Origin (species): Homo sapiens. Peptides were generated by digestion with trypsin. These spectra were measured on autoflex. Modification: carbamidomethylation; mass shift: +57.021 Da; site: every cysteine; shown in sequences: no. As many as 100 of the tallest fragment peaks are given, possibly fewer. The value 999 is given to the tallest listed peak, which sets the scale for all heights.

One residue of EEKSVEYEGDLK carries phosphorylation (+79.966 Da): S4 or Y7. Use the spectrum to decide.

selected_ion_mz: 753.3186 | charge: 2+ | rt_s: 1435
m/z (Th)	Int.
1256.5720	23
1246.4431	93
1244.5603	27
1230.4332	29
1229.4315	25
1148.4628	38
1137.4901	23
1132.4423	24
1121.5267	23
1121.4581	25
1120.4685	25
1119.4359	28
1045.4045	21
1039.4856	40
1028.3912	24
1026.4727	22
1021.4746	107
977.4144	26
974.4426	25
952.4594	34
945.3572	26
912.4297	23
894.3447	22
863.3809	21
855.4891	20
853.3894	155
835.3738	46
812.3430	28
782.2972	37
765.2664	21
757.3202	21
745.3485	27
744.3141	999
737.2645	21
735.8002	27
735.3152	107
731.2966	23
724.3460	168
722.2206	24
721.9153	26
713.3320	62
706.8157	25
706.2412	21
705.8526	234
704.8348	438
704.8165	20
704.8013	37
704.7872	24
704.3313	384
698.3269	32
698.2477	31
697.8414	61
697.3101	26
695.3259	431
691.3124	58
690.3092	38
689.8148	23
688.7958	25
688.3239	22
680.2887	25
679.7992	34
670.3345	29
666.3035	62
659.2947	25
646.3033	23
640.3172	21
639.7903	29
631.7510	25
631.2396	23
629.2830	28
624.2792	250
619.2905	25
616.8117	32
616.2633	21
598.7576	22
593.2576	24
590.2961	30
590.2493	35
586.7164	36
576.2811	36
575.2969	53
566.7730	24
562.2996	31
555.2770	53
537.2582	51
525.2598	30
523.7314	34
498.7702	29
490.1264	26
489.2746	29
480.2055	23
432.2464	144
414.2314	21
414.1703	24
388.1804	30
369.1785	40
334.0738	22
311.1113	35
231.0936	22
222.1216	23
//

Result: site S4, EEKS[+79.9663]VEYEGDLK. A fit to y6 at 724.3460, b6 at 782.2972 and y7 at 853.3894 is obtained with S4 and not with Y7.

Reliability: firm
Peak labels: 432.2464 y4 | 724.3460 y6 | 853.3894 y7 | 952.4594 y8 | 624.2792 y10++ | 688.7958 y11++ | 782.2972 b6 | 945.3572 b7 | 1246.4431 b10 | 414.2314 y4-H2O | 835.3738 y7-H2O | 1021.4746 y9-H3PO4 | 575.2969 y10-H3PO4++ | 679.7992 y11-H2O++ | 680.2887 y11-NH3++ | 369.1785 b3-H2O | 555.2770 b5-H3PO4 | 765.2664 b6-NH3 | 1148.4628 b10-H3PO4 | 1229.4315 b10-NH3 | 231.0936 a2 | 704.3313 p-H3PO4++ | 744.3141 p-H2O++ | 1230.4332 b10-NH3 isotope